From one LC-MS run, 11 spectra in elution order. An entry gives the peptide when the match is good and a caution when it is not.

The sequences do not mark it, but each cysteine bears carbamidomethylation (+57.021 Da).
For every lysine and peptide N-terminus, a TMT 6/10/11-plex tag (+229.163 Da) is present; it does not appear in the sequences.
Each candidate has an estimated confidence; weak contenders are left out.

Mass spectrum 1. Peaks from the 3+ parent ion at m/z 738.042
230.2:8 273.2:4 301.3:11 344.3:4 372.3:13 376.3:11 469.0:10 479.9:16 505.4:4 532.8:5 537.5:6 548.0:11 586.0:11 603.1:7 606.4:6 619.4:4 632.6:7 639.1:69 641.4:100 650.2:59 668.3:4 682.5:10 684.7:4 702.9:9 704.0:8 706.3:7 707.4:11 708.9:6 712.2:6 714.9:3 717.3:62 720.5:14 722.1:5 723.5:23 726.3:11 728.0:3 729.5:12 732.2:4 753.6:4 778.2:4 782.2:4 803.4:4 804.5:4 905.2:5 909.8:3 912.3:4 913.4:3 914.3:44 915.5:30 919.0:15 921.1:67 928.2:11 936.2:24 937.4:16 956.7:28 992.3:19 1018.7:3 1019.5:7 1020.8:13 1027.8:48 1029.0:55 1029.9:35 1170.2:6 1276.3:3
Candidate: AAPTAASDQPDSAATTEK with a sodium ion in place of a proton (+21.982 Da); the site is not settled
Estimated confidence: 90%
Species: Homo sapiens; Measured neutral mass: 2211.104 Da
Interpreted peaks:
230.2 8 none
273.2 4 a1
301.3 11 b1
344.3 4 a2
372.3 13 b2
376.3 11 y1
469.0 10 y7(2+)
479.9 16 none
505.4 4 y2
532.8 5 none
537.5 6 y8(2+)
548.0 11 none
586.0 11 y9(2+)
603.1 7 none
606.4 6 y3
619.4 4 none
632.6 7 none
639.1 69 b11(2+)
641.4 100 b5
650.2 59 y10(2+)
668.3 4 none
682.5 10 b12(2+)
684.7 4 none
702.9 9 none
704.0 8 none
706.3 7 none
707.4 11 y4
708.9 6 b13-H2O(2+)
712.2 6 none
714.9 3 none
717.3 62 none
720.5 14 none
722.1 5 none
723.5 23 none
726.3 11 none
728.0 3 none
729.5 12 none
732.2 4 none
753.6 4 b14(2+)
778.2 4 none
782.2 4 none
803.4 4 none
804.5 4 none
905.2 5 none
909.8 3 none
912.3 4 none
913.4 3 none
914.3 44 b8
915.5 30 b8 M+1
919.0 15 b17(2+)
921.1 67 y16(2+)
928.2 11 none
936.2 24 none
937.4 16 none
956.7 28 y17(2+)
992.3 19 none
1018.7 3 none
1019.5 7 none
1020.8 13 none
1027.8 48 none
1029.0 55 none
1029.9 35 none
1170.2 6 none
1276.3 3 none

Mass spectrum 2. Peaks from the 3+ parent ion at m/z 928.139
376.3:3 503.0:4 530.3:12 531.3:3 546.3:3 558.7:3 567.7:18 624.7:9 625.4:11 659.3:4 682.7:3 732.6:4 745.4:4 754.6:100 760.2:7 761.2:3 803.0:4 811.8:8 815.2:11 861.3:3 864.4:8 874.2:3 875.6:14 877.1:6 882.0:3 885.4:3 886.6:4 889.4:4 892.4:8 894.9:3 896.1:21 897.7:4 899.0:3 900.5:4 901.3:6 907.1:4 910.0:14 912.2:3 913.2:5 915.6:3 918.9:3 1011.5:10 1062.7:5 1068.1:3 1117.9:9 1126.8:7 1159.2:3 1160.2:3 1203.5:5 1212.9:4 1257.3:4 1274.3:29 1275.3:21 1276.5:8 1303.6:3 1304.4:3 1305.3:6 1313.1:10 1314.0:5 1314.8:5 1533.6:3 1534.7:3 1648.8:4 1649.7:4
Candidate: QGDETPSTNN[Deamidated]GSDDEKTGLK at M+1
Estimated confidence: 85%
Modifications: deamidation on N10; Elemental formula: C106[13C]12H192N27[15N]3O46; Bond coverage: 10 of 19; Species: Homo sapiens; Measured neutral mass: 2781.395 Da (M+1 peak)
Interpreted peaks:
376.3 3 none
503.0 4 none
530.3 12 b3
531.3 3 b3 M+1
546.3 3 y3
558.7 3 none
567.7 18 y6(2+)
624.7 9 y7(2+)
625.4 11 none
659.3 4 b4
682.7 3 none
732.6 4 none
745.4 4 none
754.6 100 y10(2+)
760.2 7 b5
761.2 3 b5 M+1
803.0 4 none
811.8 8 y11(2+)
815.2 11 none
861.3 3 none
864.4 8 none
874.2 3 none
875.6 14 none
877.1 6 none
882.0 3 none
885.4 3 none
886.6 4 none
889.4 4 b15(2+)
892.4 8 none
894.9 3 none
896.1 21 none
897.7 4 none
899.0 3 none
900.5 4 none
901.3 6 none
907.1 4 none
910.0 14 none
912.2 3 none
913.2 5 none
915.6 3 none
918.9 3 none
1011.5 10 y15(2+)
1062.7 5 none
1068.1 3 b16(2+)
1117.9 9 none
1126.8 7 none
1159.2 3 none
1160.2 3 none
1203.5 5 none
1212.9 4 none
1257.3 4 none
1274.3 29 b10
1275.3 21 b10 M+1
1276.5 8 none
1303.6 3 none
1304.4 3 none
1305.3 6 none
1313.1 10 none
1314.0 5 none
1314.8 5 none
1533.6 3 b13
1534.7 3 b13 M+1
1648.8 4 none
1649.7 4 none

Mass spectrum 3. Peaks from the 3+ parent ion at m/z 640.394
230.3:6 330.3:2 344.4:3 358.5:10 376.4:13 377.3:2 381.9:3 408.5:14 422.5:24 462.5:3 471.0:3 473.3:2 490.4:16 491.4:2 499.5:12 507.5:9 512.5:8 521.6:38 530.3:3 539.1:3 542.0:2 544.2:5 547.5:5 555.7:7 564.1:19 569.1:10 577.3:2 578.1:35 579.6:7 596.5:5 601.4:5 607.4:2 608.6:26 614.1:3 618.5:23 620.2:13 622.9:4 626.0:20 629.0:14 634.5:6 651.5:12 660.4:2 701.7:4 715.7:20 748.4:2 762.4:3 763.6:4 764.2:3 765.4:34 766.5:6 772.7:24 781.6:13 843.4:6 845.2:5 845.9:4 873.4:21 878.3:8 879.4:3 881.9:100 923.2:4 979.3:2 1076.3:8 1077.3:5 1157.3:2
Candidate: QKQPTIFQNK
Estimated confidence: 99%
Modifications: only the fixed ones; Elemental formula: C79[13C]12H150N19[15N]3O22; Bond coverage: 7 of 9; Species: Homo sapiens; Measured neutral mass: 1918.160 Da; Termini: one end was not made by the enzyme
Interpreted peaks:
230.3 6 none
330.3 2 a1
344.4 3 none
358.5 10 b2(2+) or b1
376.4 13 y1
377.3 2 y1 M+1
381.9 3 none
408.5 14 none
422.5 24 b3(2+)
462.5 3 none
471.0 3 b4(2+)
473.3 2 y2-NH3
490.4 16 y2
491.4 2 y2 M+1
499.5 12 none
507.5 9 none
512.5 8 b5-H2O(2+)
521.6 38 b5(2+) or y9(3+)
530.3 3 none
539.1 3 y7(2+)
542.0 2 none
544.2 5 none
547.5 5 none
555.7 7 none
564.1 19 none
569.1 10 b6-H2O(2+)
577.3 2 none
578.1 35 b6(2+)
579.6 7 none
596.5 5 none
601.4 5 y3-NH3
607.4 2 none
608.6 26 none
614.1 3 none
618.5 23 y3
620.2 13 none
622.9 4 none
626.0 20 none
629.0 14 none
634.5 6 none
651.5 12 b7(2+)
660.4 2 none
701.7 4 none
715.7 20 b8(2+) or b2
748.4 2 none
762.4 3 none
763.6 4 none
764.2 3 none
765.4 34 y4
766.5 6 y4 M+1
772.7 24 b9(2+) or y9-H2O(2+)
781.6 13 y9(2+)
843.4 6 none
845.2 5 none
845.9 4 none
873.4 21 none
878.3 8 none
879.4 3 none
881.9 100 none
923.2 4 none
979.3 2 none
1076.3 8 none
1077.3 5 none
1157.3 2 none

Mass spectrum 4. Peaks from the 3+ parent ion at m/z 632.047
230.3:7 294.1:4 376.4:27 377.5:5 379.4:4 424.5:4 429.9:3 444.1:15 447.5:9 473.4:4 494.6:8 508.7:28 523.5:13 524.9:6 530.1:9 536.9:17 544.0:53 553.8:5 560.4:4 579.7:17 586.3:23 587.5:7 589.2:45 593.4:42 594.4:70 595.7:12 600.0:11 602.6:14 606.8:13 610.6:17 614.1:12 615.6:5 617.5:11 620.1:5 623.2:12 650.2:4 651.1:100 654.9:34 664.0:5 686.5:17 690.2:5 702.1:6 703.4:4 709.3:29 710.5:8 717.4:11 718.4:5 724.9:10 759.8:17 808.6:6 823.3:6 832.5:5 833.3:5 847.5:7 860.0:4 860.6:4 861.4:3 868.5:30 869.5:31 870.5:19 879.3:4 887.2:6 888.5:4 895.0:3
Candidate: GKIEEAVN[Deamidated]AFK
Estimated confidence: 99%
Modifications: deamidation on N8; Elemental formula: C78[13C]12H147N16[15N]3O24; Bond coverage: 8 of 10; Species: Homo sapiens; Measured neutral mass: 1893.119 Da
Interpreted peaks:
230.3 7 none
294.1 4 none
376.4 27 y1
377.5 5 y1 M+1
379.4 4 none
424.5 4 none
429.9 3 none
444.1 15 b4(2+)
447.5 9 none
473.4 4 none
494.6 8 none
508.7 28 b5(2+)
523.5 13 y2
524.9 6 none
530.1 9 none
536.9 17 y10(3+)
544.0 53 b6(2+)
553.8 5 none
560.4 4 none
579.7 17 none
586.3 23 none
587.5 7 none
589.2 45 none
593.4 42 b7(2+)
594.4 70 y3
595.7 12 none
600.0 11 none
602.6 14 none
606.8 13 none
610.6 17 none
614.1 12 none
615.6 5 none
617.5 11 none
620.1 5 none
623.2 12 none
650.2 4 none
651.1 100 b8(2+)
654.9 34 none
664.0 5 none
686.5 17 b9(2+)
690.2 5 none
702.1 6 none
703.4 4 none
709.3 29 y4
710.5 8 y4 M+1
717.4 11 none
718.4 5 none
724.9 10 none
759.8 17 none
808.6 6 y5
823.3 6 none
832.5 5 none
833.3 5 none
847.5 7 none
860.0 4 none
860.6 4 none
861.4 3 none
868.5 30 none
869.5 31 none
870.5 19 none
879.3 4 none
887.2 6 none
888.5 4 none
895.0 3 none

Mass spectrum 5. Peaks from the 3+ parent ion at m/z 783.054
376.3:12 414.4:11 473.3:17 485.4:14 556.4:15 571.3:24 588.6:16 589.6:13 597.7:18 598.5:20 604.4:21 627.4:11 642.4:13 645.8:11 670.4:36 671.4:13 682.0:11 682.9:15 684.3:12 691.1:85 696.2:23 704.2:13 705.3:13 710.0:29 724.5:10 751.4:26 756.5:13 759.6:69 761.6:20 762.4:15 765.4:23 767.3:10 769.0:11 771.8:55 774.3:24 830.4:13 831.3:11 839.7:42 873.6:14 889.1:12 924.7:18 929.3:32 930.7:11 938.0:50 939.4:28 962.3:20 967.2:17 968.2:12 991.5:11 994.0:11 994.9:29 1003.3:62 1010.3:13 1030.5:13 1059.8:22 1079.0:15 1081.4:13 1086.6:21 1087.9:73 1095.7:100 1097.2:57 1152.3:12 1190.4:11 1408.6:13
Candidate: INNVPAEGENEVNNELANR + a sodium ion in place of a proton (+21.982 Da) (site open)
Estimated confidence: 90%
Species: Homo sapiens; Measured neutral mass: 2346.140 Da
Interpreted peaks:
376.3 12 none
414.4 11 none
473.3 17 y4
485.4 14 none
556.4 15 none
571.3 24 b3
588.6 16 none
589.6 13 none
597.7 18 y10(2+)
598.5 20 none
604.4 21 none
627.4 11 none
642.4 13 none
645.8 11 none
670.4 36 b4
671.4 13 b4 M+1
682.0 11 none
682.9 15 none
684.3 12 none
691.1 85 y12(2+)
696.2 23 none
704.2 13 none
705.3 13 none
710.0 29 b11(2+)
724.5 10 none
751.4 26 none
756.5 13 none
759.6 69 b12(2+)
761.6 20 none
762.4 15 none
765.4 23 none
767.3 10 b5
769.0 11 none
771.8 55 none
774.3 24 none
830.4 13 y7
831.3 11 none
839.7 42 y15(2+)
873.6 14 b14(2+)
889.1 12 y16(2+)
924.7 18 none
929.3 32 y8
930.7 11 none
938.0 50 b15(2+)
939.4 28 none
962.3 20 none
967.2 17 none
968.2 12 none
991.5 11 none
994.0 11 none
994.9 29 none
1003.3 62 y18(2+)
1010.3 13 none
1030.5 13 none
1059.8 22 none
1079.0 15 none
1081.4 13 none
1086.6 21 none
1087.9 73 none
1095.7 100 none
1097.2 57 none
1152.3 12 none
1190.4 11 none
1408.6 13 none

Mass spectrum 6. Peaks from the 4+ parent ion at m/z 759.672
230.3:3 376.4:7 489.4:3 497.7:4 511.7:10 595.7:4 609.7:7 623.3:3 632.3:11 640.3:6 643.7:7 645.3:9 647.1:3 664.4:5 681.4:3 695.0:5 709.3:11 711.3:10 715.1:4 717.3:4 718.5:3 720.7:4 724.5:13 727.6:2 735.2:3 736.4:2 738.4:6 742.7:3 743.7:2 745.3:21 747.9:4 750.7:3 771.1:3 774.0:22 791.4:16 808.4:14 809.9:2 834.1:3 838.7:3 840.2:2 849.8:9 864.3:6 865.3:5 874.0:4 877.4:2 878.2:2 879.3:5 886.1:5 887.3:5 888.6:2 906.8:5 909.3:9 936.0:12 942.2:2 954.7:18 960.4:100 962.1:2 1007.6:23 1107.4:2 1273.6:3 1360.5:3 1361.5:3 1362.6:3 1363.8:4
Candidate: SSMEKPVAQEPERIEFGGN[Deamidated]IK at M+1
Estimated confidence: 65%
Other possibilities: SSMEKPVAQ[Deamidated]EPERIEFGGNIK at M+1 (prob. 25%)
Species: Homo sapiens; Measured neutral mass: 3034.659 Da (M+1 peak)
Interpreted peaks (top candidate):
230.3 3 none
376.4 7 none
489.4 3 y2
497.7 4 none
511.7 10 b5(2+)
595.7 4 none
609.7 7 none
623.3 3 none
632.3 11 y9(2+)
640.3 6 none
643.7 7 none
645.3 9 b8(2+)
647.1 3 none
664.4 5 b4
681.4 3 none
695.0 5 none
709.3 11 b9(2+)
711.3 10 none
715.1 4 none
717.3 4 none
718.5 3 none
720.7 4 none
724.5 13 b15(3+)
727.6 2 none
735.2 3 none
736.4 2 none
738.4 6 none
742.7 3 none
743.7 2 none
745.3 21 y11(2+)
747.9 4 none
750.7 3 none
771.1 3 none
774.0 22 none
791.4 16 y17(3+)
808.4 14 none
809.9 2 y12(2+)
834.1 3 none
838.7 3 none
840.2 2 none
849.8 9 b19(3+)
864.3 6 none
865.3 5 none
874.0 4 y13(2+)
877.4 2 none
878.2 2 none
879.3 5 none
886.1 5 none
887.3 5 none
888.6 2 none
906.8 5 none
909.3 9 y14(2+)
936.0 12 none
942.2 2 none
954.7 18 none
960.4 100 none
962.1 2 none
1007.6 23 y16(2+)
1107.4 2 none
1273.6 3 b19(2+)
1360.5 3 none
1361.5 3 none
1362.6 3 none
1363.8 4 none

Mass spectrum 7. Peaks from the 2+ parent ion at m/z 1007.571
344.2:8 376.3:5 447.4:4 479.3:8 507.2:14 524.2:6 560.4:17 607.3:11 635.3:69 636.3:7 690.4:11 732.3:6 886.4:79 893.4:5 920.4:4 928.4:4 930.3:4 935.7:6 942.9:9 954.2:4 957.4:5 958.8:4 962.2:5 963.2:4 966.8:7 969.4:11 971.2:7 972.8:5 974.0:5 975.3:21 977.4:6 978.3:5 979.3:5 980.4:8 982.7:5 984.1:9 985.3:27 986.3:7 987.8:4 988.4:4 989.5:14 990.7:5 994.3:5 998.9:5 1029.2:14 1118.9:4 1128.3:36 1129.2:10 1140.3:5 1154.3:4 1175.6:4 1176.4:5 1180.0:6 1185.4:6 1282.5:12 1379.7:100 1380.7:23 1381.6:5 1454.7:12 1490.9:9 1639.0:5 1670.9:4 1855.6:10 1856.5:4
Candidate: NYQPPTVVPGGDLAK
Estimated confidence: 99%
Modifications: only the fixed ones; Elemental formula: C86[13C]8H150N20[15N]2O26; Bond coverage: 10 of 14; Measured neutral mass: 2013.127 Da; Termini: one end was not made by the enzyme
Interpreted peaks:
344.2 8 b1
376.3 5 y1
447.4 4 y2
479.3 8 a2
507.2 14 b2
524.2 6 none
560.4 17 y3
607.3 11 a3
635.3 69 b3
636.3 7 b3 M+1
690.4 11 y12(2+)
732.3 6 none
886.4 79 y7
893.4 5 none
920.4 4 none
928.4 4 none
930.3 4 b6
935.7 6 none
942.9 9 none
954.2 4 none
957.4 5 none
958.8 4 none
962.2 5 none
963.2 4 none
966.8 7 none
969.4 11 none
971.2 7 none
972.8 5 none
974.0 5 none
975.3 21 none
977.4 6 none
978.3 5 none
979.3 5 none
980.4 8 none
982.7 5 none
984.1 9 none
985.3 27 y8
986.3 7 y8 M+1
987.8 4 none
988.4 4 none
989.5 14 none
990.7 5 none
994.3 5 none
998.9 5 none
1029.2 14 b7
1118.9 4 none
1128.3 36 b8
1129.2 10 b8 M+1
1140.3 5 none
1154.3 4 none
1175.6 4 none
1176.4 5 none
1180.0 6 none
1185.4 6 y10
1282.5 12 b10 or y11
1379.7 100 y12
1380.7 23 y12 M+1
1381.6 5 none
1454.7 12 b12
1490.9 9 y13-NH3
1639.0 5 b14
1670.9 4 y14
1855.6 10 none
1856.5 4 none

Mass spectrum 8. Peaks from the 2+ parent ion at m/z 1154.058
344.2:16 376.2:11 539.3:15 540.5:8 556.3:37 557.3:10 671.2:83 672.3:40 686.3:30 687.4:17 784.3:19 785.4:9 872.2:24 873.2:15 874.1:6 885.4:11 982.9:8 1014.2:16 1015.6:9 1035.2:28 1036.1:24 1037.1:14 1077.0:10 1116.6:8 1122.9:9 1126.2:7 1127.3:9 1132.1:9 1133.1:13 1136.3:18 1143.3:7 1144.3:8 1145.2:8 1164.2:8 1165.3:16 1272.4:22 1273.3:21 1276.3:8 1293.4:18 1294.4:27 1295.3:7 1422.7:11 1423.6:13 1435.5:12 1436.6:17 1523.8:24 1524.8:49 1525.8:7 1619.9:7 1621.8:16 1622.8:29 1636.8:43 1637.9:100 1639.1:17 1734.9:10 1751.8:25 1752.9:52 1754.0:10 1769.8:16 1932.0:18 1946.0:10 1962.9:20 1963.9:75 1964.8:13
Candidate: NPDDITQ[Deamidated]EEYGEFYK
Estimated confidence: 98%
Modifications: deamidation on Q7; Elemental formula: C98[13C]8H153N19[15N]2O36; Bond coverage: 12 of 14; Species: Homo sapiens; Measured neutral mass: 2306.101 Da
Interpreted peaks:
344.2 16 b1
376.2 11 y1
539.3 15 y2
540.5 8 none
556.3 37 b3
557.3 10 b3 M+1
671.2 83 b4
672.3 40 b4 M+1
686.3 30 y3
687.4 17 y3 M+1
784.3 19 b5
785.4 9 b5 M+1
872.2 24 y5
873.2 15 y5 M+1
874.1 6 none
885.4 11 b6
982.9 8 none
1014.2 16 none
1015.6 9 none
1035.2 28 y6
1036.1 24 none
1037.1 14 none
1077.0 10 none
1116.6 8 none
1122.9 9 none
1126.2 7 b8-NH3
1127.3 9 none
1132.1 9 none
1133.1 13 none
1136.3 18 none
1143.3 7 b8
1144.3 8 none
1145.2 8 parent-H2O(2+)
1164.2 8 none
1165.3 16 none
1272.4 22 b9
1273.3 21 b9 M+1
1276.3 8 none
1293.4 18 y8
1294.4 27 none
1295.3 7 none
1422.7 11 y9
1423.6 13 none
1435.5 12 b10
1436.6 17 none
1523.8 24 y10
1524.8 49 none
1525.8 7 none
1619.9 7 y11-NH3
1621.8 16 b12
1622.8 29 none
1636.8 43 y11
1637.9 100 none
1639.1 17 none
1734.9 10 none
1751.8 25 y12
1752.9 52 none
1754.0 10 none
1769.8 16 none
1932.0 18 b14
1946.0 10 none
1962.9 20 none
1963.9 75 y14
1964.8 13 y14 M+1

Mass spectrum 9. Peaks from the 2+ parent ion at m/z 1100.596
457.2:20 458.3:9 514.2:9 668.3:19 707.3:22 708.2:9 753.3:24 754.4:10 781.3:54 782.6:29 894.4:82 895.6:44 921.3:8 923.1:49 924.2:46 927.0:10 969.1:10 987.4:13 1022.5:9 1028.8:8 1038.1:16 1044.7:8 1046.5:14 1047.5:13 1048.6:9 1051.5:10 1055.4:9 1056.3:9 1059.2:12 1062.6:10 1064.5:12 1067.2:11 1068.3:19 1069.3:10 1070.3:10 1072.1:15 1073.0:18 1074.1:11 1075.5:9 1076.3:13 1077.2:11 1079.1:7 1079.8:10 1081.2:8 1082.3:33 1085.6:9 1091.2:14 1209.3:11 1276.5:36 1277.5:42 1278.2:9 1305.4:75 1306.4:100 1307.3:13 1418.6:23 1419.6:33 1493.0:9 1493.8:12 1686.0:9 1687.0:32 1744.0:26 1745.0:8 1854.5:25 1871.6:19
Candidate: VQGPGILPGLDSESASSSIR at M+1
Estimated confidence: 90%
Modifications: only the fixed ones; Elemental formula: C91[13C]4H160N25[15N]O33; Bond coverage: 8 of 19; Species: Homo sapiens; Measured neutral mass: 2199.177 Da (M+1 peak)
Interpreted peaks:
457.2 20 b2
458.3 9 none
514.2 9 b3
668.3 19 b5
707.3 22 y7
708.2 9 y7 M+1
753.3 24 a6
754.4 10 none
781.3 54 b6
782.6 29 none
894.4 82 b7
895.6 44 none
921.3 8 none
923.1 49 y9
924.2 46 none
927.0 10 none
969.1 10 none
987.4 13 none
1022.5 9 none
1028.8 8 none
1038.1 16 y10
1044.7 8 none
1046.5 14 none
1047.5 13 none
1048.6 9 none
1051.5 10 none
1055.4 9 none
1056.3 9 none
1059.2 12 none
1062.6 10 none
1064.5 12 none
1067.2 11 none
1068.3 19 none
1069.3 10 none
1070.3 10 none
1072.1 15 none
1073.0 18 none
1074.1 11 none
1075.5 9 none
1076.3 13 none
1077.2 11 none
1079.1 7 none
1079.8 10 none
1081.2 8 none
1082.3 33 none
1085.6 9 none
1091.2 14 parent-H2O(2+)
1209.3 11 none
1276.5 36 b11
1277.5 42 none
1278.2 9 none
1305.4 75 y13
1306.4 100 none
1307.3 13 none
1418.6 23 y14
1419.6 33 none
1493.0 9 none
1493.8 12 none
1686.0 9 y17
1687.0 32 none
1744.0 26 none
1745.0 8 none
1854.5 25 none
1871.6 19 none

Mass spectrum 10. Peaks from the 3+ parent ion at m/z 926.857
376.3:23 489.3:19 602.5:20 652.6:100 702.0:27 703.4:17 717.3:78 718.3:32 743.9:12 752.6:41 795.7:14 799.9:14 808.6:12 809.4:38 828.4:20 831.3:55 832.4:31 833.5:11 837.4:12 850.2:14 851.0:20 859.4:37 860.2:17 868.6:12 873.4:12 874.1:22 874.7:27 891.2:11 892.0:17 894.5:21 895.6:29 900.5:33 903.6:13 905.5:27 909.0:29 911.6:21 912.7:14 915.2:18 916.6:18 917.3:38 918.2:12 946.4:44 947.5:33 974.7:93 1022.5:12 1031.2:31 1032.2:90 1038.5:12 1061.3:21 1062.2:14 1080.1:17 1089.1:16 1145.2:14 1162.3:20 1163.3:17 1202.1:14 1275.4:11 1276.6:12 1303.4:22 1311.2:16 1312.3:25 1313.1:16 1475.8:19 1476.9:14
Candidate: MIQDGKGDVTITN[Deamidated]DGATILK
Estimated confidence: 95%
Modifications: deamidation on N13; Elemental formula: C112[13C]12H211N26[15N]3O39S; Bond coverage: 12 of 19; Species: Homo sapiens; Measured neutral mass: 2777.549 Da
Interpreted peaks:
376.3 23 y1
489.3 19 y2
602.5 20 y3 or b3
652.6 100 b8(2+)
702.0 27 b9(2+)
703.4 17 y4
717.3 78 b4
718.3 32 b4 M+1
743.9 12 none
752.6 41 b10(2+)
795.7 14 y13(2+)
799.9 14 b11-H2O(2+)
808.6 12 none
809.4 38 b11(2+)
828.4 20 none
831.3 55 y6
832.4 31 y6 M+1
833.5 11 none
837.4 12 none
850.2 14 none
851.0 20 none
859.4 37 b12(2+)
860.2 17 none
868.6 12 none
873.4 12 none
874.1 22 none
874.7 27 none
891.2 11 none
892.0 17 none
894.5 21 none
895.6 29 none
900.5 33 none
903.6 13 none
905.5 27 none
909.0 29 none
911.6 21 none
912.7 14 none
915.2 18 none
916.6 18 none
917.3 38 b13(2+)
918.2 12 none
946.4 44 y7
947.5 33 y7 M+1
974.7 93 b14(2+)
1022.5 12 none
1031.2 31 y16(2+)
1032.2 90 none
1038.5 12 b16(2+)
1061.3 21 y8
1062.2 14 y8 M+1
1080.1 17 b17-H2O(2+) or y17-H2O(2+)
1089.1 16 y17(2+) or b17(2+)
1145.2 14 none
1162.3 20 y9
1163.3 17 y9 M+1
1202.1 14 b19(2+)
1275.4 11 y10
1276.6 12 none
1303.4 22 b8
1311.2 16 none
1312.3 25 none
1313.1 16 none
1475.8 19 y12
1476.9 14 y12 M+1

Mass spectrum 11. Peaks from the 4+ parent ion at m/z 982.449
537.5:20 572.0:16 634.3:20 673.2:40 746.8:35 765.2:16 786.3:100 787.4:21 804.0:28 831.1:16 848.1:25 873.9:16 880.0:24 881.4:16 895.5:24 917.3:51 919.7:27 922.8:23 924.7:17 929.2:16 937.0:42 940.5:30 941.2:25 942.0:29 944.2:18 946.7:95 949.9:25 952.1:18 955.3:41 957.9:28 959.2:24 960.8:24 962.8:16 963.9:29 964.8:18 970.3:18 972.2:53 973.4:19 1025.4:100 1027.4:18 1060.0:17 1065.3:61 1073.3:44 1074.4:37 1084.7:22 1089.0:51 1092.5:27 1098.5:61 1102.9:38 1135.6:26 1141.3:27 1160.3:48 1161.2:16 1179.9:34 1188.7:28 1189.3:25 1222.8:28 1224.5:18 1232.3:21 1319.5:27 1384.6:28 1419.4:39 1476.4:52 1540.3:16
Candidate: DNLTLWTSDM[Oxidation]QGDGEEQN[Deamidated]KEALQDVEDENQ
Estimated confidence: 70%
Other possibilities: DN[Deamidated]LTLWTSDM[Oxidation]QGDGEEQNKEALQDVEDENQ (prob. 10%); DNLTLWTSDM[Oxidation]QGDGEEQ[Deamidated]NKEALQDVEDENQ (prob. 5%)
Species: Homo sapiens; Measured neutral mass: 3925.767 Da
Interpreted peaks (top candidate):
537.5 20 none
572.0 16 b3
634.3 20 none
673.2 40 b4
746.8 35 none
765.2 16 none
786.3 100 b5
787.4 21 b5 M+1
804.0 28 none
831.1 16 y7-NH3
848.1 25 y7
873.9 16 none
880.0 24 none
881.4 16 none
895.5 24 none
917.3 51 none
919.7 27 none
922.8 23 none
924.7 17 none
929.2 16 none
937.0 42 none
940.5 30 none
941.2 25 none
942.0 29 none
944.2 18 a6
946.7 95 none
949.9 25 none
952.1 18 none
955.3 41 b15(2+) or b6-NH3
957.9 28 none
959.2 24 y8-NH3
960.8 24 none
962.8 16 none
963.9 29 none
964.8 18 none
970.3 18 none
972.2 53 b6
973.4 19 b6 M+1
1025.4 100 none
1027.4 18 none
1060.0 17 none
1065.3 61 none
1073.3 44 b7
1074.4 37 none
1084.7 22 none
1089.0 51 y9
1092.5 27 none
1098.5 61 none
1102.9 38 y17(2+)
1135.6 26 none
1141.3 27 none
1160.3 48 none
1161.2 16 none
1179.9 34 none
1188.7 28 y19(2+)
1189.3 25 none
1222.8 28 none
1224.5 18 none
1232.3 21 none
1319.5 27 b19(2+)
1384.6 28 none
1419.4 39 b21(2+)
1476.4 52 b22(2+)
1540.3 16 b23(2+)

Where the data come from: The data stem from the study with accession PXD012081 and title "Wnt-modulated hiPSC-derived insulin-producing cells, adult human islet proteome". The sample under study is from Homo sapiens. Digested with trypsin. How were the spectra acquired? On Orbitrap Fusion, using CID. Fragment m/z values are accurate only to about 0.5.